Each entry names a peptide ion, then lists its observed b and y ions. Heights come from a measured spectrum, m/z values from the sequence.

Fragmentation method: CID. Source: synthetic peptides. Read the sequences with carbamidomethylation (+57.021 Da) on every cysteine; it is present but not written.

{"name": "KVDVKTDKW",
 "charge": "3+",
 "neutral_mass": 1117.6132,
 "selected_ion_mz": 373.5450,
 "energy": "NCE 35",
 "peak_mz": [167.100, 205.097, 221.637, 224.613, 228.171, 275.137, 285.684, 333.192, 336.208, 339.184, 343.198, 388.719, 393.721, 442.266, 446.232, 448.219, 457.769, 495.766, 549.267, 570.361, 677.362, 776.430, 786.436, 891.457],
 "rel_int": [1, 1, 1, 1, 2, 2, 1, 1, 1, 1, 32, 100, 1, 1, 2, 1, 4, 7, 8, 1, 1, 1, 1, 1],
 "label": ["y2²⁺", "y1", "b4²⁺", "y3²⁺", "b2", "y4²⁺", "b5²⁺", "y2", "b6²⁺", "y5²⁺", "b3", "y6²⁺", "b7²⁺", "b4", "y7²⁺", "y3", "b8²⁺", "y8²⁺", "y4", "b5", "y5", "y6", "b7", "y7"]}

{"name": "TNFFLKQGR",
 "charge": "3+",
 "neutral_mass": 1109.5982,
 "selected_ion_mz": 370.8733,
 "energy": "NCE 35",
 "peak_mz": [175.119, 180.603, 216.098, 232.140, 244.651, 301.193, 360.199, 363.166, 374.727, 376.211, 440.240, 448.261, 468.751, 488.294, 505.283, 510.235, 601.378, 623.319, 748.446, 751.414],
 "rel_int": [1, 2, 10, 3, 4, 8, 10, 1, 2, 1, 1, 100, 1, 3, 37, 1, 1, 1, 1, 1],
 "label": ["y1", "y3²⁺", "b2", "y2", "y4²⁺", "y5²⁺", "y3", "b3", "y6²⁺", "b6²⁺", "b7²⁺", "y7²⁺", "b8²⁺", "y4", "y8²⁺", "b4", "y5", "b5", "y6", "b6"]}

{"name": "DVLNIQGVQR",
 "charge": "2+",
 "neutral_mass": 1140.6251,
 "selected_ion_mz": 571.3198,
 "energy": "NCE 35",
 "peak_mz": [175.119, 215.103, 303.178, 328.187, 350.709, 402.246, 407.730, 442.230, 459.267, 464.272, 513.806, 555.314, 587.326, 683.372, 700.410, 740.394, 814.453, 839.462, 927.537, 967.521],
 "rel_int": [7, 19, 25, 16, 1, 8, 2, 24, 79, 100, 3, 64, 89, 30, 29, 3, 47, 16, 17, 9],
 "label": ["y1", "b2", "y2", "b3", "y6²⁺", "y3", "y7²⁺", "b4", "y4", "y8²⁺", "y9²⁺", "b5", "y5", "b6", "y6", "b7", "y7", "b8", "y8", "b9"]}

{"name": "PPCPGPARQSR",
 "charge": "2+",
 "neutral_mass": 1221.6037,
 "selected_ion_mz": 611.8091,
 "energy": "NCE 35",
 "peak_mz": [195.113, 262.151, 309.178, 355.143, 386.215, 390.210, 417.208, 434.741, 452.196, 481.237, 509.218, 514.756, 524.753, 546.311, 563.283, 677.308, 714.401, 771.422, 833.409, 868.475, 961.467, 1048.499, 1125.558],
 "rel_int": [1, 2, 1, 52, 3, 14, 2, 17, 5, 4, 2, 74, 15, 2, 100, 9, 15, 4, 4, 34, 5, 9, 2],
 "label": ["b2", "y2", "y5²⁺", "b3", "y7²⁺", "y3", "b8²⁺", "y8²⁺", "b4", "b9²⁺", "b5", "y9²⁺", "b10²⁺", "y4", "y10²⁺", "b7", "y6", "y7", "b8", "y8", "b9", "b10", "y10"]}

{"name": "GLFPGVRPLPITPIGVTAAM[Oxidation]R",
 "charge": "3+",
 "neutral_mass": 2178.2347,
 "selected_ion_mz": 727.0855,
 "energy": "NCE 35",
 "peak_mz": [318.181, 322.154, 361.187, 364.216, 393.191, 412.742, 415.234, 464.229, 466.255, 469.285, 472.255, 516.779, 517.811, 565.276, 571.324, 573.321, 574.353, 621.847, 624.877, 664.345, 673.403, 678.389, 721.366, 729.945, 758.456, 804.966, 807.990, 824.478, 834.450, 854.501, 858.514, 894.033, 929.551, 931.503, 931.538, 937.562, 1005.072, 1032.551, 1034.615, 1061.614, 1145.635, 1147.699, 1242.688, 1248.746, 1515.905],
 "rel_int": [3, 3, 1, 1, 11, 3, 1, 19, 100, 3, 1, 20, 3, 25, 4, 1, 7, 34, 59, 25, 18, 3, 17, 1, 29, 5, 48, 2, 11, 6, 54, 30, 13, 98, 98, 11, 5, 9, 1, 1, 1, 13, 1, 39, 1],
 "label": ["b3", "y2", "y7²⁺", "b7²⁺", "y3", "b8²⁺", "b4", "y4", "y9²⁺", "b9²⁺", "b5", "y10²⁺", "b10²⁺", "y5", "b6", "y11²⁺", "b11²⁺", "y12²⁺", "b12²⁺", "y6", "b13²⁺", "y13²⁺", "y7", "b14²⁺", "b15²⁺", "y15²⁺", "b16²⁺", "b8", "y8", "y16²⁺", "b17²⁺", "b18²⁺", "b19²⁺", "y9", "y18²⁺", "b9", "y19²⁺", "y10", "b10", "y20²⁺", "y11", "b11", "y12", "b12", "b15"]}

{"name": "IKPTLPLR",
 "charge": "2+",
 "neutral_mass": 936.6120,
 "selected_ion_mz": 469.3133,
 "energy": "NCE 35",
 "peak_mz": [175.119, 242.186, 277.189, 288.203, 300.197, 339.239, 348.724, 385.256, 412.771, 440.287, 498.340, 553.371, 599.388, 650.424, 696.440, 763.508, 824.535],
 "rel_int": [1, 21, 1, 1, 1, 1, 14, 2, 3, 1, 1, 1, 1, 1, 100, 1, 1],
 "label": ["y1", "b2", "b5²⁺", "y2", "y5²⁺", "b3", "y6²⁺", "y3", "y7²⁺", "b4", "y4", "b5", "y5", "b6", "y6", "b7", "y7"]}

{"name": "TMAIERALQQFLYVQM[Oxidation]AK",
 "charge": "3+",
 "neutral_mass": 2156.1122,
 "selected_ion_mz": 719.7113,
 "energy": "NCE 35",
 "peak_mz": [218.150, 233.095, 304.133, 365.185, 378.191, 387.202, 417.217, 434.733, 443.744, 493.244, 507.774, 508.268, 546.259, 571.803, 572.297, 592.312, 636.326, 645.337, 692.868, 701.879, 702.360, 728.387, 755.376, 773.397, 783.411, 806.437, 832.945, 868.460, 870.959, 886.482, 896.974, 927.501, 963.019, 970.492, 1006.011, 1014.540, 1015.528, 1028.540, 1142.599, 1143.587, 1271.645, 1289.667, 1402.751, 1565.814, 1611.868, 1664.883],
 "rel_int": [1, 2, 1, 8, 2, 1, 1, 3, 1, 18, 4, 4, 1, 18, 21, 32, 14, 88, 7, 100, 100, 1, 100, 2, 50, 1, 20, 25, 6, 7, 3, 4, 22, 10, 13, 5, 8, 1, 3, 6, 1, 2, 2, 1, 1, 1],
 "label": ["y2", "b2", "b3", "y3", "y6²⁺", "b7²⁺", "b4", "y7²⁺", "b8²⁺", "y4", "b9²⁺", "y8²⁺", "b5", "b10²⁺", "y9²⁺", "y5", "y10²⁺", "b11²⁺", "y11²⁺", "b12²⁺", "b6", "y12²⁺", "y6", "b7", "b13²⁺", "y13²⁺", "b14²⁺", "y7", "y14²⁺", "b8", "b15²⁺", "y15²⁺", "y16²⁺", "b16²⁺", "b17²⁺", "b9", "y8", "y17²⁺", "b10", "y9", "y10", "b11", "b12", "b13", "y13", "b14"]}

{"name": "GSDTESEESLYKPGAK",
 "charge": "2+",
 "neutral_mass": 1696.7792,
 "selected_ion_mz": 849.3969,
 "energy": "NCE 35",
 "peak_mz": [260.088, 372.224, 490.178, 500.319, 561.295, 577.210, 663.382, 669.333, 706.253, 712.315, 719.857, 776.344, 776.466, 777.370, 835.295, 863.499, 992.541, 1035.411, 1121.584, 1198.475, 1208.616, 1326.570, 1337.658, 1423.622, 1551.681],
 "rel_int": [3, 100, 3, 60, 3, 7, 47, 8, 2, 7, 69, 34, 34, 7, 25, 65, 60, 24, 16, 32, 52, 14, 9, 2, 8],
 "label": ["b3", "y4", "b5", "y5", "y10²⁺", "b6", "y6", "y12²⁺", "b7", "b13²⁺", "y13²⁺", "b15²⁺", "y7", "y14²⁺", "b8", "y8", "y9", "b10", "y10", "b11", "y11", "b12", "y12", "b13", "b15"]}

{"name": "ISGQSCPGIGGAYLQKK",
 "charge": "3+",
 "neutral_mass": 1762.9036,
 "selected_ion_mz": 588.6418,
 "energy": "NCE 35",
 "peak_mz": [201.123, 202.137, 258.145, 275.208, 340.211, 386.203, 403.266, 404.240, 432.751, 473.235, 489.293, 516.350, 566.330, 633.266, 646.345, 679.414, 689.861, 730.319, 750.451, 753.890, 782.401, 787.340, 807.472, 825.917, 864.494, 900.424, 957.446, 977.578, 1014.467, 1034.599, 1085.504, 1131.652],
 "rel_int": [8, 1, 1, 2, 1, 4, 1, 1, 3, 2, 1, 9, 6, 1, 8, 1, 37, 1, 2, 7, 100, 2, 1, 65, 3, 1, 1, 1, 1, 1, 1, 1],
 "label": ["b2", "y3²⁺", "b3", "y2", "y5²⁺", "b4", "y3", "y7²⁺", "y8²⁺", "b5", "y9²⁺", "y4", "y11²⁺", "b6", "y12²⁺", "y5", "y13²⁺", "b7", "y6", "y14²⁺", "y15²⁺", "b8", "y7", "y16²⁺", "y8", "b9", "b10", "y9", "b11", "y10", "b12", "y11"]}

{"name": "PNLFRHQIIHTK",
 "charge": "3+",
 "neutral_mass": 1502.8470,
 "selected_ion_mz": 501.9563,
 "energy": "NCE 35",
 "peak_mz": [147.113, 193.113, 212.103, 248.160, 306.197, 314.682, 325.187, 370.227, 383.211, 385.219, 438.756, 447.241, 472.255, 498.303, 503.783, 516.807, 560.325, 590.341, 611.388, 628.357, 628.854, 646.883, 679.378, 703.904, 739.446, 765.415, 876.505, 893.474, 1006.558, 1032.606, 1119.642, 1179.675],
 "rel_int": [1, 1, 27, 9, 1, 2, 11, 5, 8, 5, 10, 17, 2, 1, 1, 5, 8, 62, 12, 3, 47, 100, 26, 77, 4, 7, 2, 1, 2, 1, 4, 1],
 "label": ["y1", "y3²⁺", "b2", "y2", "y5²⁺", "b5²⁺", "b3", "y6²⁺", "b6²⁺", "y3", "y7²⁺", "b7²⁺", "b4", "y4", "b8²⁺", "y8²⁺", "b9²⁺", "y9²⁺", "y5", "b5", "b10²⁺", "y10²⁺", "b11²⁺", "y11²⁺", "y6", "b6", "y7", "b7", "b8", "y8", "b9", "y9"]}

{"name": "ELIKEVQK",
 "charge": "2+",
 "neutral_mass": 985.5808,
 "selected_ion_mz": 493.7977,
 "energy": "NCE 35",
 "peak_mz": [147.113, 243.134, 275.171, 316.192, 356.218, 372.734, 374.240, 420.745, 429.276, 503.282, 613.356, 631.377, 712.424, 744.461, 840.483, 857.545],
 "rel_int": [16, 48, 11, 16, 11, 80, 45, 4, 76, 50, 25, 100, 17, 81, 50, 3],
 "label": ["y1", "b2", "y2", "y5²⁺", "b3", "y6²⁺", "y3", "b7²⁺", "y7²⁺", "y4", "b5", "y5", "b6", "y6", "b7", "y7"]}

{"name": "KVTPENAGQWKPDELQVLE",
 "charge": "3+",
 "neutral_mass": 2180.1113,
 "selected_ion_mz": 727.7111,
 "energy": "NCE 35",
 "peak_mz": [213.639, 228.171, 261.145, 329.218, 335.182, 360.213, 399.211, 426.271, 463.241, 488.271, 535.790, 555.314, 556.280, 601.356, 620.328, 628.830, 668.854, 669.357, 721.370, 740.394, 756.888, 790.889, 797.415, 845.425, 847.431, 878.431, 911.460, 925.474, 926.957, 942.478, 960.994, 1017.536, 1027.016, 1070.573, 1111.553, 1256.652, 1336.701],
 "rel_int": [1, 1, 6, 1, 1, 2, 1, 1, 1, 1, 1, 1, 1, 1, 4, 1, 1, 2, 1, 1, 1, 3, 1, 1, 6, 1, 36, 1, 2, 2, 100, 33, 2, 1, 1, 1, 1],
 "label": ["b4²⁺", "b2", "y2", "b3", "b6²⁺", "y3", "b8²⁺", "b4", "b9²⁺", "y4", "y9²⁺", "b5", "b10²⁺", "y5", "b11²⁺", "y10²⁺", "b12²⁺", "b6", "y12²⁺", "b7", "y13²⁺", "b14²⁺", "b8", "y7", "b15²⁺", "y15²⁺", "b16²⁺", "b9", "y16²⁺", "y8", "b17²⁺", "b18²⁺", "y18²⁺", "y9", "b10", "y10", "b12"]}

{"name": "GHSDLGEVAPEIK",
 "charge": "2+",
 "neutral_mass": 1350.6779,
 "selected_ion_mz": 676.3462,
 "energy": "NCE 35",
 "peak_mz": [195.088, 260.197, 282.120, 284.130, 328.703, 389.239, 397.147, 398.185, 421.735, 433.704, 478.277, 482.230, 486.292, 510.231, 546.751, 557.329, 567.252, 579.306, 603.293, 647.836, 656.398, 696.295, 785.440, 795.363, 842.462, 866.400, 955.546, 963.453, 1070.573, 1092.496, 1157.605, 1205.580],
 "rel_int": [11, 21, 7, 1, 1, 1, 14, 2, 1, 1, 1, 9, 99, 44, 1, 49, 12, 1, 2, 9, 25, 22, 16, 50, 85, 100, 28, 2, 49, 30, 100, 13],
 "label": ["b2", "y2", "b3", "b6²⁺", "y6²⁺", "y3", "b4", "b8²⁺", "y8²⁺", "b9²⁺", "y9²⁺", "b10²⁺", "y4", "b5", "b11²⁺", "y5", "b6", "y11²⁺", "b12²⁺", "y12²⁺", "y6", "b7", "y7", "b8", "y8", "b9", "y9", "b10", "y10", "b11", "y11", "b12"]}

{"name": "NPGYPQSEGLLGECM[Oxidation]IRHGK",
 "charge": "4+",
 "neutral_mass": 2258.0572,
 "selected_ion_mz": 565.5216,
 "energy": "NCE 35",
 "peak_mz": [171.100, 204.131, 204.134, 212.103, 249.151, 253.143, 269.124, 305.693, 306.486, 341.193, 349.501, 368.508, 379.211, 406.202, 432.188, 443.897, 459.226, 462.904, 497.294, 505.918, 523.747, 529.241, 534.929, 552.258, 577.615, 608.800, 609.966, 610.378, 657.299, 664.321, 665.342, 683.328, 685.984, 693.853, 715.679, 744.331, 757.414, 758.374, 801.890, 865.919, 873.374, 914.446, 917.444, 930.395, 959.943, 1024.488, 1028.472, 1043.479, 1046.487, 1103.508, 1156.563, 1213.585, 1342.627],
 "rel_int": [1, 1, 1, 1, 1, 1, 1, 1, 1, 1, 1, 1, 1, 18, 8, 2, 3, 7, 1, 2, 10, 3, 7, 100, 1, 67, 26, 26, 12, 2, 11, 5, 1, 55, 2, 3, 1, 9, 20, 1, 3, 1, 1, 20, 1, 1, 1, 16, 1, 1, 1, 1, 1],
 "label": ["y3²⁺", "y5³⁺", "y2", "b2", "y4²⁺", "y6³⁺", "b3", "y5²⁺", "y7³⁺", "y3", "y8³⁺", "y9³⁺", "y6²⁺", "y10³⁺", "b4", "y11³⁺", "y7²⁺", "y12³⁺", "y4", "y13³⁺", "y8²⁺", "b5", "y14³⁺", "y9²⁺", "y15³⁺", "y10²⁺", "y16³⁺", "y5", "b6", "y17³⁺", "y11²⁺", "y18³⁺", "b18³⁺", "y12²⁺", "y19³⁺", "b7", "y6", "y13²⁺", "y14²⁺", "y15²⁺", "b8", "y16²⁺", "y7", "b9", "b17²⁺", "y18²⁺", "b18²⁺", "b10", "y8", "y9", "b11", "b12", "b13"]}